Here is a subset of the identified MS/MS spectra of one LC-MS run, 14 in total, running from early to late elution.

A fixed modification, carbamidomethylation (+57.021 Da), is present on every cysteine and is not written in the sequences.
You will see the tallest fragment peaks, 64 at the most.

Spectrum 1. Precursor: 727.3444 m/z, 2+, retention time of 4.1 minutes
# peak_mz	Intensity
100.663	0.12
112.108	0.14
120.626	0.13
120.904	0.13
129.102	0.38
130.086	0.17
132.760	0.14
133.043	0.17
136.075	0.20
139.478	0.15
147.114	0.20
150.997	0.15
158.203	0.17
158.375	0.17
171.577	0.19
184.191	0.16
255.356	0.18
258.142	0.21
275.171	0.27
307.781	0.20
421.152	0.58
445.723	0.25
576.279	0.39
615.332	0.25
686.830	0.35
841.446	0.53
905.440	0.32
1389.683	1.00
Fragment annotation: 129.10 = y1-H2O; 130.09 = y1-NH3; 133.04 = a1; 136.08 = imm. Y; 147.11 = y1; 258.14 = y2-NH3; 275.17 = y2; 421.15 = b3; 576.28 = y5; 841.45 = y8-CH4SO; 905.44 = y8
Call: CPYKDTLGPM(+15.99)QK - fairly confident, 90%
Mass error: +0.1 ppm

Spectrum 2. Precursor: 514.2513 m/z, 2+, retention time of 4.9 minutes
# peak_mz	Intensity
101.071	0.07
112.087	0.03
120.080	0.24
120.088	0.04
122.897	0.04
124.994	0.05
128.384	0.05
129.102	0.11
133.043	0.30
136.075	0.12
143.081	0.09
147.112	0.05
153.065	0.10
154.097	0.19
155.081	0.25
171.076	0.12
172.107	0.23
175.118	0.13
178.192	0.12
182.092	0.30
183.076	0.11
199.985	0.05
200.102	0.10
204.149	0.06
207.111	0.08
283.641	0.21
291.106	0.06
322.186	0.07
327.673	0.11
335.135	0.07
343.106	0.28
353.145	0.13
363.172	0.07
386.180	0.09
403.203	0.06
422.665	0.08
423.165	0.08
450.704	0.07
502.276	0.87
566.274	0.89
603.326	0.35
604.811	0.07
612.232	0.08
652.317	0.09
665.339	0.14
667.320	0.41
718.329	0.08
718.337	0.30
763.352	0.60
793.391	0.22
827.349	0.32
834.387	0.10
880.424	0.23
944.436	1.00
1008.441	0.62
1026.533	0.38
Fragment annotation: 112.09 = imm. R-NH3; 120.08 = imm. F; 136.08 = imm. Y; 175.12 = y1; 207.11 = a2; 363.17 = b4; 386.18 = y3-NH3; 403.20 = y3; 502.28 = y4; 665.34 = y5; 793.39 = y7; 880.42 = y8
Call: FSGAYVNNR - confident, 99%
Mass error: -0.2 ppm

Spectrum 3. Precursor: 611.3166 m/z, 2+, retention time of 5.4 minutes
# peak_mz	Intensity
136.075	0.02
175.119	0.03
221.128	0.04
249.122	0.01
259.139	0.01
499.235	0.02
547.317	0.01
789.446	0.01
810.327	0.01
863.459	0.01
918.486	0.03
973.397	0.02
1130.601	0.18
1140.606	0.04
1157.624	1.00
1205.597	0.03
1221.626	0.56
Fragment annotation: 175.12 = y1; 259.14 = y2-NH3; 547.32 = y5; 789.45 = y7; 918.49 = y8; 1221.63 = precursor
Call: M(+15.99)REELSALTR - fairly confident, 90%
Mass error: +0.3 ppm

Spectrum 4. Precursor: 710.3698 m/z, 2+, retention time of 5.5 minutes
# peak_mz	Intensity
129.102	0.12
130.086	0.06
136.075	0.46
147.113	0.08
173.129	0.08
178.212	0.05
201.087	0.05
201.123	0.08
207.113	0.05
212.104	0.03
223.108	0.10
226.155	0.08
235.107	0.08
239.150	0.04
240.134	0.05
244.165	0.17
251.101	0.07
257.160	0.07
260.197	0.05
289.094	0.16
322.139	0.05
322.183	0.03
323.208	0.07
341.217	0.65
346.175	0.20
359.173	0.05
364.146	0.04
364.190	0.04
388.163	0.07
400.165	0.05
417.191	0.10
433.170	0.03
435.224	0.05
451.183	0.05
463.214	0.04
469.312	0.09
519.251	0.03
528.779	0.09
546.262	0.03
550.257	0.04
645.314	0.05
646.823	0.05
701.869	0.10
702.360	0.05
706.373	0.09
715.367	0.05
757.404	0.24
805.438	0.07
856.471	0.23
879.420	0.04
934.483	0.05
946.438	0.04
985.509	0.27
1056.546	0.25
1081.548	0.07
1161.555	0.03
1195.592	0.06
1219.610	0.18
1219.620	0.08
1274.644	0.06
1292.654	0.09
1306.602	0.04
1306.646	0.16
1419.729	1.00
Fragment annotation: 129.10 = y1-H2O; 130.09 = y1-NH3; 136.08 = imm. Y; 147.11 = y1; 173.13 = a2; 201.09 = internal AE; 201.12 = b2; 207.11 = internal YA-CO; 223.11 = internal SY-CO; 235.11 = internal YA; 244.17 = y2; 251.10 = internal SY; 257.16 = internal QK; 289.09 = internal CQ; 322.14 = internal SYA; 323.21 = y3-H2O; 341.22 = y3; 346.18 = b3-H2O; 364.19 = b3; 388.16 = internal VCQ; 417.19 = internal CQK; 435.22 = b4; 451.18 = internal SYAE; 463.21 = internal YAEV; 469.31 = y4; 528.78 = y9(2+); 757.40 = y6; 856.47 = y7; 985.51 = y8; 1056.55 = y9; 1219.61 = y10; 1306.65 = y11; 1419.73 = precursor
Call: LSYAEVCQKPPK - confident, 99%
Mass error: +1.6 ppm
Likely also present: KPNFEVGSSSQLK (2+, m/z 710.88): 226.16 = b2; 260.20 = y2; 706.37 = y7; 805.44 = y8; 934.48 = y9; 1081.55 = y10; 1161.56 = b11; 1195.59 = y11; 1274.64 = b12; 1292.65 = y12

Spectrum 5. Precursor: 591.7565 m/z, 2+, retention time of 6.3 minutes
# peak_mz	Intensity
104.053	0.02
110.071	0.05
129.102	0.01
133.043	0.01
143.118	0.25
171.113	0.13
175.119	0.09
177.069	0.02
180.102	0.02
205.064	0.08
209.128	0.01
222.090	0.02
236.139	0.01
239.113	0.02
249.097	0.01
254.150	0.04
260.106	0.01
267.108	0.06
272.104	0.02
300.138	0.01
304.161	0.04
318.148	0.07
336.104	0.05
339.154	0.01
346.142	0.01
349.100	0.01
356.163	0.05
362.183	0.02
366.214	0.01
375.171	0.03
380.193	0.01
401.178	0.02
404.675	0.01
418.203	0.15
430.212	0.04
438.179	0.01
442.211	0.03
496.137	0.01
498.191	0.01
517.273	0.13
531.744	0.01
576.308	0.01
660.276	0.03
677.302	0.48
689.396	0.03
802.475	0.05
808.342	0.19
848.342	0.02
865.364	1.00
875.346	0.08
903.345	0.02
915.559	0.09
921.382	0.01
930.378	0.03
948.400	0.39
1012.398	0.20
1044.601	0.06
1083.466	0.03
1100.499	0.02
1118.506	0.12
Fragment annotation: 104.05 = imm. M; 133.04 = imm. C(cam); 143.12 = a2; 171.11 = b2; 175.12 = y1; 177.07 = internal M(+15.99)G-CO; 205.06 = internal M(+15.99)G; 254.15 = b3-CH4SO; 260.11 = internal CV; 300.14 = b3-H2O; 304.16 = y2; 318.15 = b3; 336.10 = internal M(+15.99)GM; 339.15 = y5(2+); 349.10 = internal GMC; 375.17 = b4; 401.18 = y3-NH3; 404.68 = y6(2+); 418.20 = y3; 442.21 = b5-CH4SO; 496.14 = internal M(+15.99)GMC; 498.19 = y8-NH3(2+); 517.27 = y4; 660.28 = y5-NH3; 677.30 = y5; 808.34 = y6; 848.34 = y7-NH3; 865.36 = y7; 948.40 = y8-CH4SO; 1012.40 = y8
Call: GLM(+15.99)GMCVNER - confident, 99%
Mass error: -0.6 ppm

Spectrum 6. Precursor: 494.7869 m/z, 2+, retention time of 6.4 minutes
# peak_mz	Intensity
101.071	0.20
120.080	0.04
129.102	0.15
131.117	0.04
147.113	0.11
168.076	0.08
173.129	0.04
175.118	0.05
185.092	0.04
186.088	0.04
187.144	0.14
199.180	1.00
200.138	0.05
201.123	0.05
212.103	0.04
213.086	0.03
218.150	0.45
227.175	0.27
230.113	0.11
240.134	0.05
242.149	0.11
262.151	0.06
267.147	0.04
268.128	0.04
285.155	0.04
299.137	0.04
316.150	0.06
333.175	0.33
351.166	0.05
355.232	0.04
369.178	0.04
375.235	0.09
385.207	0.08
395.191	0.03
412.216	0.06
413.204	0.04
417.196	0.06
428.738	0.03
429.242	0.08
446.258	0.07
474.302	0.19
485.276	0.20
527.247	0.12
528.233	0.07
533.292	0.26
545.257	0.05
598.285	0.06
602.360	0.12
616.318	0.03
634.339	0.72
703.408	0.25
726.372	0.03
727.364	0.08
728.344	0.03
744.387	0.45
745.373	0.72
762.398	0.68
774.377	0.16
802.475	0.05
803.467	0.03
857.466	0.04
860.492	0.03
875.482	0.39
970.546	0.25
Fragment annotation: 101.07 = imm. Q; 129.10 = y1-H2O; 147.11 = y1; 199.18 = a2; 200.14 = y2-H2O; 201.12 = y2-NH3; 212.10 = internal QT-H2O; 218.15 = y2; 227.18 = b2; 230.11 = internal QT; 242.15 = internal LQ; 267.15 = y5(2+); 316.15 = y3-NH3; 333.18 = y3; 355.23 = b3; 417.20 = internal TSID; 446.26 = y4; 533.29 = y5; 634.34 = y6; 744.39 = y7-H2O; 745.37 = y7-NH3; 762.40 = y7; 857.47 = y8-H2O; 875.48 = y8
Call: ILQTSIDAK - confident, 99%
Mass error: -0.8 ppm

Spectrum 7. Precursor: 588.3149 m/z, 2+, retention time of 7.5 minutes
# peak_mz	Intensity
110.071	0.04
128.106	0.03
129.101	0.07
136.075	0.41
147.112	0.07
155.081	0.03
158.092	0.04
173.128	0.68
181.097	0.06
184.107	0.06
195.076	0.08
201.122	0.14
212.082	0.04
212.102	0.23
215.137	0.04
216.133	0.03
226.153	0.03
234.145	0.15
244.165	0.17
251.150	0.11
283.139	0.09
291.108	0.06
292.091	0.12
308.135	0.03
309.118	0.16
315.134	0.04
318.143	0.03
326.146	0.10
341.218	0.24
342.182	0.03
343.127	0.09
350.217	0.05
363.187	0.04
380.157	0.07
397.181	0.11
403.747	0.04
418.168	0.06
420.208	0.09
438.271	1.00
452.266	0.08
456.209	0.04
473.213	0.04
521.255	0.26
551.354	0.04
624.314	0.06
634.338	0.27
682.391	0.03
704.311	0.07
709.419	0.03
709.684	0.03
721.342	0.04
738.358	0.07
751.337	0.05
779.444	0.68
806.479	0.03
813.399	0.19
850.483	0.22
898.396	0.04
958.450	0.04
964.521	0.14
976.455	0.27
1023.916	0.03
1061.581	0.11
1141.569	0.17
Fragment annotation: 129.10 = y1-H2O; 147.11 = y1; 184.11 = a2; 195.08 = b2-NH3; 212.10 = b2; 226.15 = y2-H2O; 244.17 = y2; 283.14 = internal PNA; 308.14 = b3-H2O; 309.12 = b3-NH3; 326.15 = b3; 341.22 = y3; 342.18 = internal PML; 380.16 = b4-NH3; 397.18 = b4; 438.27 = y4; 551.35 = y5; 624.31 = internal PNAPML; 682.39 = y6; 738.36 = b7; 779.44 = y7; 850.48 = y8; 964.52 = y9; 1061.58 = y10
Call: NPNAPMLPPPK - confident, 99%
Mass error: -1.4 ppm

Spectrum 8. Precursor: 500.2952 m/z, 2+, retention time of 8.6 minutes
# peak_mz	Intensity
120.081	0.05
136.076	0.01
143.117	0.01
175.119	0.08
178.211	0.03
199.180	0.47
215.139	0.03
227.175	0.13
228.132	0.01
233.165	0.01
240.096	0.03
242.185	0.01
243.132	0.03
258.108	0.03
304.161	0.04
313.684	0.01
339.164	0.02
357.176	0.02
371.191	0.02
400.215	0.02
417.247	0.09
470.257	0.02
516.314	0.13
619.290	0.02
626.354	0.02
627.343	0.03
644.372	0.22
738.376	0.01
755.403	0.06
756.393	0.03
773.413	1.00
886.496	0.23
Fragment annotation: 175.12 = y1; 199.18 = a2; 215.14 = internal IE-CO; 227.18 = b2; 228.13 = internal QV; 240.10 = internal EQ-H2O; 243.13 = internal IE; 258.11 = internal EQ; 304.16 = y2; 313.68 = y5-H2O(2+); 339.16 = internal EQV-H2O; 357.18 = internal EQV; 371.19 = internal IEQ; 400.22 = y3-NH3; 417.25 = y3; 470.26 = internal IEQV; 516.31 = y4; 627.34 = y5-NH3; 644.37 = y5; 755.40 = y6-H2O; 756.39 = y6-NH3; 773.41 = y6; 886.50 = y7
Call: IIEQVLER - confident, 99%
Mass error: -0.2 ppm

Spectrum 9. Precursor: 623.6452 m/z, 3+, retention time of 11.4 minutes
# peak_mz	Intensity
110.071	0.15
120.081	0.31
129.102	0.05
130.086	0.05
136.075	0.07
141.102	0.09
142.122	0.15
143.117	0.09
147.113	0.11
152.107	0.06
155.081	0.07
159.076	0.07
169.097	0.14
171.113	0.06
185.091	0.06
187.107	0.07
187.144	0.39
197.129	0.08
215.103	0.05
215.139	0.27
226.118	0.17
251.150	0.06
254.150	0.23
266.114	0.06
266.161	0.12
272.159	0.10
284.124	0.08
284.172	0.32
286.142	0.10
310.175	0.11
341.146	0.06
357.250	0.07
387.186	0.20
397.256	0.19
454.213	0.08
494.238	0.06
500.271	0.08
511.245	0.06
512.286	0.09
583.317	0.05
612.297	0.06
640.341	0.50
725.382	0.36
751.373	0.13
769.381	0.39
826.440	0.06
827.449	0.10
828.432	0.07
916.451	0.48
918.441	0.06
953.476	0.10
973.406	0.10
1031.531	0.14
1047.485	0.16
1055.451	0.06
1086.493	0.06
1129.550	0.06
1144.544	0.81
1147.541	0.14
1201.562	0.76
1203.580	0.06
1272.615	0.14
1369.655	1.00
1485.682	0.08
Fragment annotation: 110.07 = imm. H; 120.08 = imm. F; 129.10 = y1-H2O; 130.09 = y1-NH3; 141.10 = internal PA-CO; 143.12 = internal GL-CO; 147.11 = y1; 155.08 = internal GP; 159.08 = internal TG; 169.10 = internal PA; 171.11 = internal GL; 187.14 = a2; 197.13 = b2-H2O; 215.14 = b2; 226.12 = internal PAG; 251.15 = internal IH; 254.15 = b3-H2O; 266.16 = y2-H2O; 272.16 = b3; 284.12 = internal DPA; 284.17 = y2; 286.14 = internal GLD; 341.15 = internal DPAG; 387.19 = internal TGLD; 397.26 = y3; 454.21 = internal PAGPM; 500.27 = b5; 512.29 = y4; 583.32 = y5; 640.34 = y6; 725.38 = b8; 751.37 = y7-H2O; 769.38 = y7; 916.45 = y8; 953.48 = b10; 1047.49 = y9; 1144.54 = y10; 1201.56 = y11; 1272.62 = y12; 1369.66 = y13
Call: ITGLDPAGPMFEGADIHK - confident, 99%
Mass error: -0.0 ppm

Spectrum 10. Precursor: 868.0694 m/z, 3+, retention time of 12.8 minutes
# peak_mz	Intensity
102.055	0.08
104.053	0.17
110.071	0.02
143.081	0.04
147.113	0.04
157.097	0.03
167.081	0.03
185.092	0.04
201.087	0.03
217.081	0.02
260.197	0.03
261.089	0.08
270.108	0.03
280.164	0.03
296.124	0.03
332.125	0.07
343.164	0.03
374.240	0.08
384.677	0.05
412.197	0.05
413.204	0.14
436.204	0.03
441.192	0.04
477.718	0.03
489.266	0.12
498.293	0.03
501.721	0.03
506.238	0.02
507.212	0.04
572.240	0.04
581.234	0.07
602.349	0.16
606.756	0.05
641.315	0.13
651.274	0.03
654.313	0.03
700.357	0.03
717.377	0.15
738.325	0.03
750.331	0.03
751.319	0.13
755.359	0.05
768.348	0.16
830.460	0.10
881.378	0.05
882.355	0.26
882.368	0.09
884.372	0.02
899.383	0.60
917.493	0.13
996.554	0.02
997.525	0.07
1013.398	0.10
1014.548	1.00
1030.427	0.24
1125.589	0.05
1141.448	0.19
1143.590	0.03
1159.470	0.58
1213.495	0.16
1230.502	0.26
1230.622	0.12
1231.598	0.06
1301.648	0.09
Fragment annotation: 102.06 = imm. E; 104.05 = imm. M; 110.07 = imm. H; 143.08 = internal AA; 147.11 = y1; 157.10 = internal PS-CO; 167.08 = internal PS-H2O; 185.09 = internal PS; 201.09 = internal EA; 217.08 = internal SE; 260.20 = y2; 261.09 = internal ME; 332.13 = internal MEA; 343.16 = internal LDN; 374.24 = y3; 384.68 = b7(2+); 413.20 = internal PSLD; 441.19 = b8-H2O(2+); 489.27 = y4; 506.24 = b5-NH3; 602.35 = y5; 606.76 = b11-H2O(2+); 641.32 = internal PSLDLD; 651.27 = b12(2+); 700.36 = y6-NH3; 717.38 = y6; 750.33 = b7-H2O; 751.32 = b7-NH3; 768.35 = b7; 830.46 = y7; 881.38 = b8-H2O; 882.36 = b8-NH3; 899.38 = b8; 917.49 = y8; 997.53 = y9-NH3; 1013.40 = b9-NH3; 1014.55 = y9; 1030.43 = b9; 1125.59 = y10-H2O; 1141.45 = b10-H2O; 1143.59 = y10; 1159.47 = b10; 1230.50 = b11; 1230.62 = y11; 1301.65 = y12
Call: QGLHSMNMMEAAASEPSLDLDNLK - confident, 99%
Mass error: -0.4 ppm

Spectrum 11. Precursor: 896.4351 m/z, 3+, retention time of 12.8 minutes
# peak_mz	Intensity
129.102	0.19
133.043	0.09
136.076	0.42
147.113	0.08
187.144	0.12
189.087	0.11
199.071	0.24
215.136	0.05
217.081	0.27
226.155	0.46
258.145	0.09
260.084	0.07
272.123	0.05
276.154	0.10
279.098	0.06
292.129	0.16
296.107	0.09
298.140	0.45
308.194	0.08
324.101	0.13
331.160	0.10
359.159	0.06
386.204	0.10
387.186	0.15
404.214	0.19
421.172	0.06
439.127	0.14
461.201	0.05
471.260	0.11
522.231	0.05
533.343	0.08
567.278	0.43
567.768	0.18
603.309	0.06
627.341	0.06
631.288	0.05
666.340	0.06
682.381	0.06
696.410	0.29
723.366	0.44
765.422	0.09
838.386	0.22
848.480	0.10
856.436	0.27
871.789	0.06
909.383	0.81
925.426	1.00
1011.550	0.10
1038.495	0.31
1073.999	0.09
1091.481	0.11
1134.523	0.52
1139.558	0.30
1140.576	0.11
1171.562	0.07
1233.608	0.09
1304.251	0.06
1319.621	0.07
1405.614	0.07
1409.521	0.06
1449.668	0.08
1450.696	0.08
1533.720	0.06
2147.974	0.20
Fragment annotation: 129.10 = y1-H2O; 133.04 = imm. C(cam); 136.08 = imm. Y; 147.11 = y1; 189.09 = a2; 199.07 = b2-H2O; 217.08 = b2; 226.16 = internal PK; 258.15 = y2-H2O; 272.12 = internal DGV; 276.15 = y2; 279.10 = internal YD; 292.13 = internal YQ; 296.11 = internal YC-CO; 298.14 = b3-H2O; 308.19 = internal PPL; 324.10 = internal YC; 386.20 = y3-H2O; 387.19 = y3-NH3; 404.21 = y3; 421.17 = internal YQE; 439.13 = internal CYD; 471.26 = internal PPLY; 533.34 = internal PKPPL; 567.28 = y4; 631.29 = internal PPLYC; 666.34 = y5; 696.41 = internal PKPPLY; 723.37 = y6; 838.39 = y7; 848.48 = b8; 925.43 = y8; 1011.55 = b9; 1038.50 = y9; 1074.00 = y18(2+); 1139.56 = y10; 1171.56 = b10; 1449.67 = b12
Call: DTVPKPPLYCYDVTISDGVYQEK - confident, 99%
Mass error: -0.1 ppm

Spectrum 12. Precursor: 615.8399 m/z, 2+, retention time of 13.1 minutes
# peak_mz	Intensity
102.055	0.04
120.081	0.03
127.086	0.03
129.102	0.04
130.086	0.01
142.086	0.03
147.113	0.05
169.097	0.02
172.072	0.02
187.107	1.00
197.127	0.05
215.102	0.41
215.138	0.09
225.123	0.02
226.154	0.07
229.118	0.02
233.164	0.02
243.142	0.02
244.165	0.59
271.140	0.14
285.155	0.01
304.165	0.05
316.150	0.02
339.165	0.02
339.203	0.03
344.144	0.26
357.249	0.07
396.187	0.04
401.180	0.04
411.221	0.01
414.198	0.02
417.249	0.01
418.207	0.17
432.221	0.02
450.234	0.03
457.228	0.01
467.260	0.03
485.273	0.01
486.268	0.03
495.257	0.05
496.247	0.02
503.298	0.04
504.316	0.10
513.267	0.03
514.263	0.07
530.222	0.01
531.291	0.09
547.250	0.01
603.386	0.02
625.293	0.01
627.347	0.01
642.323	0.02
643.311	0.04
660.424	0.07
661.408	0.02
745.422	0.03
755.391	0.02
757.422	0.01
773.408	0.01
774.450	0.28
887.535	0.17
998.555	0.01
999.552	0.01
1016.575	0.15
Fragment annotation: 102.06 = imm. E; 120.08 = imm. F; 129.10 = y1-H2O; 130.09 = y1-NH3; 147.11 = y1; 172.07 = internal NG; 187.11 = a2; 215.10 = b2; 226.15 = y2-H2O; 229.12 = internal VE; 244.17 = y2; 271.14 = internal NGV; 285.16 = internal ING; 304.17 = internal GVF; 316.15 = a3; 344.14 = b3; 357.25 = y3; 414.20 = internal EING; 417.25 = internal GVFI; 418.21 = internal NGVF; 457.23 = b4; 504.32 = y4; 603.39 = y5; 757.42 = y7-NH3; 774.45 = y7; 887.54 = y8; 999.55 = y9-NH3; 1016.58 = y9
Call: DVEINGVFIPK - confident, 99%
Mass error: -0.3 ppm

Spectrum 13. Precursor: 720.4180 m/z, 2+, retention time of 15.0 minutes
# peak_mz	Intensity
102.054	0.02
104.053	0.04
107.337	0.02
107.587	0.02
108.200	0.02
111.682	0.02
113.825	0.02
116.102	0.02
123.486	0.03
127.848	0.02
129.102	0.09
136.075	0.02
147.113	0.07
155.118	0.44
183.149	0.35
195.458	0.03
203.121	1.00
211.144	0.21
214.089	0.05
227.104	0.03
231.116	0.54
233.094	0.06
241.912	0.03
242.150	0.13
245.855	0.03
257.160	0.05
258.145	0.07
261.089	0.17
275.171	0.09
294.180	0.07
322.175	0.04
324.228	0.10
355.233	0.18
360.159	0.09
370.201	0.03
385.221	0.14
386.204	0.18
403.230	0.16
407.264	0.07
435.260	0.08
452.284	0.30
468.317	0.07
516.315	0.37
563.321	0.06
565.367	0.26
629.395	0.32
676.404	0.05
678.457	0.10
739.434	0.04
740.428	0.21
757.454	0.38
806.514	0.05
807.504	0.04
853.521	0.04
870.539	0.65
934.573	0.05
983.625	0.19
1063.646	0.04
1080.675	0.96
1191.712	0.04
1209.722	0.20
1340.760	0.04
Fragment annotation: 102.05 = imm. E; 104.05 = imm. M; 129.10 = y1-H2O; 147.11 = y1; 183.15 = internal PI-CO; 203.12 = a2; 211.14 = internal PI; 227.10 = internal EP; 231.12 = b2; 233.09 = internal ME-CO; 242.15 = internal LQ; 257.16 = y2-H2O; 258.15 = y2-NH3; 261.09 = internal ME; 275.17 = y2; 324.23 = internal PIL; 355.23 = internal ILQ; 360.16 = b3; 385.22 = y3-H2O; 386.20 = y3-NH3; 403.23 = y3; 452.28 = internal PILQ; 468.32 = internal ILQI; 516.32 = y4; 565.37 = internal PILQI; 629.40 = y5; 678.46 = internal PILQIL; 740.43 = y6-NH3; 757.45 = y6; 853.52 = y7-NH3; 870.54 = y7; 983.63 = y8; 1063.65 = y9-NH3; 1080.68 = y9; 1191.71 = y10-H2O; 1209.72 = y10; 1340.76 = y11
Call: VMEPILQILQQK - confident, 99%
Mass error: -0.2 ppm

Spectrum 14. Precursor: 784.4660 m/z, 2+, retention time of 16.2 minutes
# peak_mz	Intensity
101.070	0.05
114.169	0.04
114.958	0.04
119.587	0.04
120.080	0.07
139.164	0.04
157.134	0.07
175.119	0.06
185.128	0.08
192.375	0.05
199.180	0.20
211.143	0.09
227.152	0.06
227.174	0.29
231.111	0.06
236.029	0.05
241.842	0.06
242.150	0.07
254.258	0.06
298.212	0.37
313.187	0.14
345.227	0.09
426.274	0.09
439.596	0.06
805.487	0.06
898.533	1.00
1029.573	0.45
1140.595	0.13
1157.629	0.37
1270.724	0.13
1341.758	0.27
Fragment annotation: 101.07 = imm. Q; 157.13 = internal IA-CO; 175.12 = y1; 185.13 = internal IA; 199.18 = a2; 211.14 = internal PL; 227.17 = b2; 242.15 = internal LQ; 298.21 = b3; 313.19 = internal ALQ; 345.23 = y3; 426.27 = internal IALQ; 898.53 = y8; 1029.57 = y9; 1140.60 = y10-NH3; 1157.63 = y10; 1270.72 = y11; 1341.76 = y12
Call: LIALQMPLLTEGIR - confident, 99%
Mass error: +0.5 ppm

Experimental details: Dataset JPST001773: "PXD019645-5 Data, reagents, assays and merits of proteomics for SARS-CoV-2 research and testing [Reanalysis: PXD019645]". Proteins were cut into peptides with trypsin. The experiment used Orbitrap Fusion Lumos as its mass spectrometer.